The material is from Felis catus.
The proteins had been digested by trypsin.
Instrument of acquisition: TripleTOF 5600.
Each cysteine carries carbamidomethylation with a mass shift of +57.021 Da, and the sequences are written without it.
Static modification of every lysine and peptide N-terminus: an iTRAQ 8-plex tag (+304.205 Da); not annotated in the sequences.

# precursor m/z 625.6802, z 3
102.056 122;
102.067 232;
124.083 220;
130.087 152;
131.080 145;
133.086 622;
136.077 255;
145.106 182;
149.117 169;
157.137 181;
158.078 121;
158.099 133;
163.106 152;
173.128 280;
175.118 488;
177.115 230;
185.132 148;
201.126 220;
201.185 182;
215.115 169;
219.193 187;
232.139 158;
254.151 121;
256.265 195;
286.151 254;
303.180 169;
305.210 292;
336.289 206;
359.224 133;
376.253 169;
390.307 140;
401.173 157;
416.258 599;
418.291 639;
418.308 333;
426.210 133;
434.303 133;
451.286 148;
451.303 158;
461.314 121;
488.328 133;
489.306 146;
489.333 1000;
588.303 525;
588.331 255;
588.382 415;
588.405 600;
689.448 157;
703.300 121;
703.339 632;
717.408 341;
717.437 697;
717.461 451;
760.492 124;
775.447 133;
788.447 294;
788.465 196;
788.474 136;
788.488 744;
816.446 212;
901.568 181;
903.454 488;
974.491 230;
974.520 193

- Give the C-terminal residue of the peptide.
  Arginine, symbol R.

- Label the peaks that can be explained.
  175.118 y1 | 232.139 y2 | 303.180 y3 | 416.258 y4 | 588.303 y6 | 703.339 y7 | 903.454 y9 | 974.491 y10 | 418.291 b1 | 489.333 b2 | 588.405 b3 | 717.437 b4 | 788.488 b5 | 901.568 b6 | 215.115 y2-NH3 | 286.151 y3-NH3 | 390.307 a1 | 689.448 a4 | 760.492 a5 | 102.056 imm(E)

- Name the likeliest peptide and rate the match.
  LAVEALASLDGDLAGR (prob. 90%)

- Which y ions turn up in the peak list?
  y1, y2, y3, y4, y6, y7, y9 and y10.

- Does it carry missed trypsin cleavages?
  No.